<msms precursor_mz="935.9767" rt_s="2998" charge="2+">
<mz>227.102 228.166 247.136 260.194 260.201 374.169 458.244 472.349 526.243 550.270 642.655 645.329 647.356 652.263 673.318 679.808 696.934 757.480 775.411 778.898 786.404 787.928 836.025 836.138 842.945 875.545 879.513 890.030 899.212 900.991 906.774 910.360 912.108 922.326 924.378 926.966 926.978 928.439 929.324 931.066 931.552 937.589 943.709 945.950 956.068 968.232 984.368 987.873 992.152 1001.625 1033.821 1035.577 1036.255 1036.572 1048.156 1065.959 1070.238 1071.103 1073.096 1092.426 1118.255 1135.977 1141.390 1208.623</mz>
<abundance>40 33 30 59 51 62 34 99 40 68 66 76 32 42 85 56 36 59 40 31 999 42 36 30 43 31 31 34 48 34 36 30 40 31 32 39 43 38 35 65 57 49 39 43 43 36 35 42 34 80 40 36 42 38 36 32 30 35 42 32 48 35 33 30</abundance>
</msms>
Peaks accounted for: 260.194 = y2, 472.349 = y4, 757.480 = y7, 1035.577 = y9, 786.404 = y13^2+, 842.945 = y14^2+, 673.318 = b6, 926.978 = p-H2O^2+, 374.169 = int(PEF), 652.263 = int(PEFYD), 1036.572 = y9 isotope
Plausible peptides:
  EGIPEFYDYDVALVKL (0.99)
Explained intensity: 42%
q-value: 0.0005
Measured neutral mass: 1869.939 Da
Order not shown by the fragments: E1-G2, P4-F6, D8-Y9, D10-A12, L13-V14, K15-L16

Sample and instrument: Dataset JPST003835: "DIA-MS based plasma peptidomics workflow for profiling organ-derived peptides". Sample source (organism): Mus musculus. Sample details: material: plasma; extract: endogenous peptide extract. Which protease was used? None; the peptides were measured undigested. Data acquired on timsTOF HT.